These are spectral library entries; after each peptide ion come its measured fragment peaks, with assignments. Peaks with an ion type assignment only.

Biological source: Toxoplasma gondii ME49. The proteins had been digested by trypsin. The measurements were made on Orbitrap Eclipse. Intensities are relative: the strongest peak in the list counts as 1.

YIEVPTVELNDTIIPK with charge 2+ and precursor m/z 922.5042
#1 129.101, 0.08 y(1)-H2O
#2 136.075, 0.18 Y immonium
#3 147.112, 0.05 y(1)
#4 183.113, 0.04 TV-H2O internal
#5 197.128, 0.04 VP internal
#6 199.108, 0.04 PT internal
#7 201.122, 0.06 TV internal
#8 243.134, 0.06 IE internal
#9 244.165, 0.21 y(2)
#10 249.159, 0.53 a(2)
#11 277.155, 0.44 b(2)
#12 357.252, 0.05 y(3)
#13 406.198, 0.63 b(3)
#14 477.274, 0.08 a(4)
#15 505.265, 0.09 b(4)
#16 540.300, 0.05 PTVEL internal
#17 670.377, 0.12 y(12)^2
#18 800.455, 0.05 y(7)
#19 913.532, 0.08 y(8)
#20 1042.576, 0.13 y(9)
#21 1141.644, 0.07 y(10)
#22 1242.682, 0.06 y(11)
#23 1321.745, 0.05 y(12)-H2O
#24 1339.750, 1.00 y(12)
#25 1438.812, 0.07 y(13)
#26 1567.857, 0.09 y(14)
Probability correct: 99%

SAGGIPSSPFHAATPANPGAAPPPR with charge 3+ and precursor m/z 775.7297
#1 131.081, 0.07 a(2)
#2 159.075, 0.08 b(2)
#3 216.097, 0.06 b(3)
#4 255.108, 0.10 b(4)-H2O
#5 273.119, 0.45 b(4)
#6 283.139, 0.06 PAN internal
#7 297.154, 0.06 PGAA internal
#8 358.208, 0.37 a(5)
#9 381.716, 0.11 y(8)^2
#10 386.202, 0.12 b(5)
#11 449.250, 0.07 y(4)-NH3
#12 466.277, 0.41 y(4)
#13 537.313, 0.10 y(5)
#14 625.310, 0.07 PFHAAT internal
#15 653.305, 0.09 PSSPFH internal
#16 665.373, 0.09 y(7)
#17 712.878, 0.06 y(15)^2
#18 762.425, 0.39 y(8)
#19 876.467, 0.07 y(9)
#20 961.481, 0.06 y(20)-H2O^2
#21 961.983, 0.10 y(20)-NH3^2
#22 970.491, 0.70 y(20)^2
#23 970.992, 1.00 y(20)^2+i
#24 1044.556, 0.42 y(11)
#25 1145.604, 0.13 y(12)
#26 1216.641, 0.22 y(13)
#27 1281.623, 0.07 b(14)
#28 1287.680, 0.20 y(14)
Probability correct: 99%

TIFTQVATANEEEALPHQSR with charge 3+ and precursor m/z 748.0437
#1 120.080, 0.23 F immonium
#2 175.119, 0.11 y(1)
#3 187.144, 0.59 a(2)
#4 215.139, 0.25 b(2)
#5 262.150, 0.08 y(2)
#6 311.172, 0.26 TQV-H2O internal
#7 312.664, 0.09 y(5)^2
#8 329.182, 0.24 TQV internal
#9 373.190, 0.08 y(3)-NH3
#10 377.183, 0.08 FTQ internal
#11 390.212, 0.09 y(3)
#12 624.323, 1.00 y(5)
#13 737.402, 0.14 y(6)
#14 776.874, 0.08 y(14)^2
#15 808.437, 0.17 y(7)
#16 881.418, 0.21 y(16)-H2O^2
#17 937.477, 0.13 y(8)
#18 1066.537, 0.18 y(9)
#19 1195.588, 0.09 y(10)
#20 1309.612, 0.11 y(11)
#21 1380.664, 0.12 y(12)
#22 1481.721, 0.12 y(13)
#23 1552.716, 0.09 y(14)
Probability correct: 99%